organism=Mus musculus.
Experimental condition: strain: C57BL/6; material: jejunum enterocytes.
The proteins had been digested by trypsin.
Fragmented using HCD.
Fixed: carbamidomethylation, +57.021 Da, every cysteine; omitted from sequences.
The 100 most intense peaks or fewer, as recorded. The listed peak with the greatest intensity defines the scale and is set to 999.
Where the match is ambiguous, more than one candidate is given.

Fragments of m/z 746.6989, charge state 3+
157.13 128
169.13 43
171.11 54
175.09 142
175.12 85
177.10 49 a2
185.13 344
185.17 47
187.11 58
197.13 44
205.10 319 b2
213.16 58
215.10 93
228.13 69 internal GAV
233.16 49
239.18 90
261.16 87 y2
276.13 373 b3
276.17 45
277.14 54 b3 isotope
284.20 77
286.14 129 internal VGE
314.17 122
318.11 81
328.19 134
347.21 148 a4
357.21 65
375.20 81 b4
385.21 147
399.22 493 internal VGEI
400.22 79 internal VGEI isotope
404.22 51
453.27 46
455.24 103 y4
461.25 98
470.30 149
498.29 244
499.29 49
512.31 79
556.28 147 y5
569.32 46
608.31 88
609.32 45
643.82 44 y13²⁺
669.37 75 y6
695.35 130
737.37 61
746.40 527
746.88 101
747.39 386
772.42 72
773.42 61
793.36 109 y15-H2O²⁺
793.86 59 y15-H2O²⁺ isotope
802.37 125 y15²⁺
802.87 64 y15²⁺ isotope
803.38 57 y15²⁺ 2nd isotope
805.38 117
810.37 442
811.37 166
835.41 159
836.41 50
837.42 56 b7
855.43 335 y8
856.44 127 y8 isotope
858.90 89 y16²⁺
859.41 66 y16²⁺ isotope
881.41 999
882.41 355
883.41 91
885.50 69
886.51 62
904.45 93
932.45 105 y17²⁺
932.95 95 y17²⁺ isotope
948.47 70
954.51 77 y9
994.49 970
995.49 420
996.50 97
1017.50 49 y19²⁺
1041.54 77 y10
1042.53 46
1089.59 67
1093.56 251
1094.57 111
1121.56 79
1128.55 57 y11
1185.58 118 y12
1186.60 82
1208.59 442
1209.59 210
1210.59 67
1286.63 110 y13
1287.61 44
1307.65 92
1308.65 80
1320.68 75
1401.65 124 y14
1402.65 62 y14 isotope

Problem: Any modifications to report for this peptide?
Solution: Yes. Modification entry: oxidation on W7.

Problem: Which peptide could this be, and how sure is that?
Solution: FGAVFLW(ox)DTGSSVGEITGHNK
Est. probability: 0.90

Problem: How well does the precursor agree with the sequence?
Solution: Compared with the calculated m/z (746.6990), the error amounts to -0.2 ppm.

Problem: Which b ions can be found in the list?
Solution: b2, b3, b4 and b7.

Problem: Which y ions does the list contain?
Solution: y2, y4, y5, y6, y8, y9, y10, y11, y12, y13, y14, y15, y16, y17 and y19.

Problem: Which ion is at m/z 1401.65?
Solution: The peak at m/z 1401.65 is the ion y14, which here means the last 14 residues (DTGSSVGEITGHNK), charge 1+.